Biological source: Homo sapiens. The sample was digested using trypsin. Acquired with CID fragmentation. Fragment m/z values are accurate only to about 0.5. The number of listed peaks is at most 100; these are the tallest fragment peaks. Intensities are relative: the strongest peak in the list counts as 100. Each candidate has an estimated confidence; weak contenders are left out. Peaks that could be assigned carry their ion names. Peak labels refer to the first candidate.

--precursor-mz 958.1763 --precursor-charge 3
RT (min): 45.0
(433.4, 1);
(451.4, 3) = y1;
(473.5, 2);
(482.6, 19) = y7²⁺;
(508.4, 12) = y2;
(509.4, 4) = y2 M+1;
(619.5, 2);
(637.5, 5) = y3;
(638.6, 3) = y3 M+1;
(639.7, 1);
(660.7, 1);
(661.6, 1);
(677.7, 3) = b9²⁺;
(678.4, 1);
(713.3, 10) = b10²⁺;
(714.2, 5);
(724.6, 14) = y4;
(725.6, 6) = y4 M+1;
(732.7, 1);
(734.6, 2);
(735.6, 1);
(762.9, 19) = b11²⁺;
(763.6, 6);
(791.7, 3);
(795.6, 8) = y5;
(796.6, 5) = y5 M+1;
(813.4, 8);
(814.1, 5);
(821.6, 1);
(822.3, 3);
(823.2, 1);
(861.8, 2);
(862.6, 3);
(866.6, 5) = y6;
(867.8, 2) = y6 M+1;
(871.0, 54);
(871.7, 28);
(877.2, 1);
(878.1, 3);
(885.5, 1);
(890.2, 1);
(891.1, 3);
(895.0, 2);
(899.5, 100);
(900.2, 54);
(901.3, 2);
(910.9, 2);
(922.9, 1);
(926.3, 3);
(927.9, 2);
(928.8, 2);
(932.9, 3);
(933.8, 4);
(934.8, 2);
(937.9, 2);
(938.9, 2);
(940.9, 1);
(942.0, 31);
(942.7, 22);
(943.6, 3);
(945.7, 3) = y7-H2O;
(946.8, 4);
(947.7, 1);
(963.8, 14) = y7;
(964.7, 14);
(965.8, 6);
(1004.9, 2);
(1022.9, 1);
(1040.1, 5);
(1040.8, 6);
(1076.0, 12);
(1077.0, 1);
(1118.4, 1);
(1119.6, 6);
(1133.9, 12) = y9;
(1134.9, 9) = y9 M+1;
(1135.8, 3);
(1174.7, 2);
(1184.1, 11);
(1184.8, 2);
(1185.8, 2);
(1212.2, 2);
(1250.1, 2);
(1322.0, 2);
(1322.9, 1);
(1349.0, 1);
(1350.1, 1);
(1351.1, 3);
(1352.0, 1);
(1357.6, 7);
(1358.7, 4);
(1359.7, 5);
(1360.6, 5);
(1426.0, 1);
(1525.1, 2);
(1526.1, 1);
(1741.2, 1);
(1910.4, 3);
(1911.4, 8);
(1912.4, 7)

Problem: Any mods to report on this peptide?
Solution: Yes, it is modified: a TMTpro tag on the N-terminus, carbamidomethylation on C9 and a TMTpro tag on K22.

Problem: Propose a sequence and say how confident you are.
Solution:
1) [TMTpro]-AQRPTATYC[Carbamidomethyl]AVTDGIPAASEGK[TMTpro]: 0.99

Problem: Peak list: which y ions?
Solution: y1, y2, y3, y4, y5, y6, y7 and y9.

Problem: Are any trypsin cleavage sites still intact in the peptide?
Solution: It has none.

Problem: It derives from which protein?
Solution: Mitochondrial mRNA pseudouridine synthase RPUSD3 (RPUSD3, Q6P087), residues 164 to 185.